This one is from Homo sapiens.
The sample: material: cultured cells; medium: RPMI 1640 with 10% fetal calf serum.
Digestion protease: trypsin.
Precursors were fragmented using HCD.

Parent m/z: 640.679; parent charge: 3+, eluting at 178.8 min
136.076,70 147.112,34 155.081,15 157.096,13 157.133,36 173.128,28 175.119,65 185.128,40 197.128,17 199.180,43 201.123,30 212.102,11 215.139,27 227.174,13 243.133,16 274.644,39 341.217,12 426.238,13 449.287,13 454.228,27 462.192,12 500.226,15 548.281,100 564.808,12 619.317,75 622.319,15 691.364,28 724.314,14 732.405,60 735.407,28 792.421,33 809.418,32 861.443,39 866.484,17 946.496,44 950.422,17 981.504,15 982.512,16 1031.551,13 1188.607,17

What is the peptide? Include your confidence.
1. APDGLPALGPGLELAPFER [very strong, 99%]

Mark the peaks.
548.281 = y4; 619.317 = y5; 175.119 = y1; 732.405 = y6; 946.496 = b11; 185.128 = internal AL; 861.443 = y7; 274.644 = y4++; 157.133 = internal AL-CO; 792.421 = b9; 735.407 = b8; 215.139 = internal LE-CO; 454.228 = b5; 243.133 = internal LE; 622.319 = b7; 155.081 = internal GP; 1031.551 = y9; 564.808 = y10++; 212.102 = internal GPG

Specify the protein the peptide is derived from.
Glycoprotein endo-alpha-1,2-mannosidase-like protein (MANEAL, Q5VSG8), residues 31 to 49.

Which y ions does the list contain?
y1, y4, y5, y6, y7, y9 and y10.

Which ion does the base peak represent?
The annotation at m/z 548.281 is y4, which stands for the last 4 residues (PFER), charge 1+.

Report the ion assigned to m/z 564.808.
The ion observed at m/z 564.808 is y10++. It represents the last 10 residues (PGLELAPFER), charge 2+.